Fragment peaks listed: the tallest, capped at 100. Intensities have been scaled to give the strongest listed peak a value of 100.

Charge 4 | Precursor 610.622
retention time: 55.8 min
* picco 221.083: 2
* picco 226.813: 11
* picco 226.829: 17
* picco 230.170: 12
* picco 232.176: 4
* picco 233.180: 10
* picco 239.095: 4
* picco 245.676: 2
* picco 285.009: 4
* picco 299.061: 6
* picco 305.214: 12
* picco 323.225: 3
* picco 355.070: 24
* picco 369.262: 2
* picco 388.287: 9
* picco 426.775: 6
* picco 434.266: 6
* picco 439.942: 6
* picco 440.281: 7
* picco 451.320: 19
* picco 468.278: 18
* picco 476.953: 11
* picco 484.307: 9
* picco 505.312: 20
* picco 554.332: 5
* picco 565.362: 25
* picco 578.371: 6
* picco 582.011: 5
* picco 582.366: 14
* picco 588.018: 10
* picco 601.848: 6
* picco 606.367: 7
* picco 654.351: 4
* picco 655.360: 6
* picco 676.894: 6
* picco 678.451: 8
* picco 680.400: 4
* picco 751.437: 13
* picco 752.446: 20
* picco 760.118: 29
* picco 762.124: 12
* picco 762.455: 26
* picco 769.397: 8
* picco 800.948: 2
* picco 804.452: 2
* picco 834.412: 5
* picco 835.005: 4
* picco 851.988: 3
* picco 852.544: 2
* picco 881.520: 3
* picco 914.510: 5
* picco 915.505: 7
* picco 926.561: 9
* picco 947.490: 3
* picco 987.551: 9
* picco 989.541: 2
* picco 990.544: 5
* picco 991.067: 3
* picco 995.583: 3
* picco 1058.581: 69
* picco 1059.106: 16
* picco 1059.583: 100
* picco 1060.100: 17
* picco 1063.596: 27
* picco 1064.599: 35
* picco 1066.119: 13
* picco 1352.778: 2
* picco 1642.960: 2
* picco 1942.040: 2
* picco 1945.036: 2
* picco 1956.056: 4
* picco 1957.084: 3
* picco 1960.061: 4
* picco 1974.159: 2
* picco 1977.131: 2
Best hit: (tmtpro)-K(tmtpro)DK(tmtpro)NDFTLNK(tmtpro)
Probability correct: 99%
Formula: C85[13C]28H187N19[15N]8O30 | Monoisotopic mass: 2438.4639 Da | Explained intensity: 17% | Cleavages seen: 7 of 9 | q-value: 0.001 | Taxon: Bdellovibrio bacteriovorus | Neutral mass: 2438.459 Da | Order not fixed by the main ion series: K3-D5
Annotation:
451.320 → y(1)
565.362 → y(2)
678.451 → y(3)
926.561 → y(5)
851.988 → y(9)^2+
369.262 → b(1)^2+
852.544 → b(2)
426.775 → b(2)^2+
505.312 → b(5)^3+
554.332 → b(6)^3+
881.520 → b(7)^2+
588.018 → b(7)^3+
1642.960 → b(6)-H2O
606.367 → parent-NH3^4+
305.214 → tag ion

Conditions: Taxonomy: Bdellovibrio bacteriovorus HD100. Experimental condition: strain: HD100 and K-12 MG1655; material: cell pellet; genotype: wild type; medium: Ca/HEPES buffer. Cleaved with trypsin. What were the spectra measured on? Orbitrap Fusion Lumos.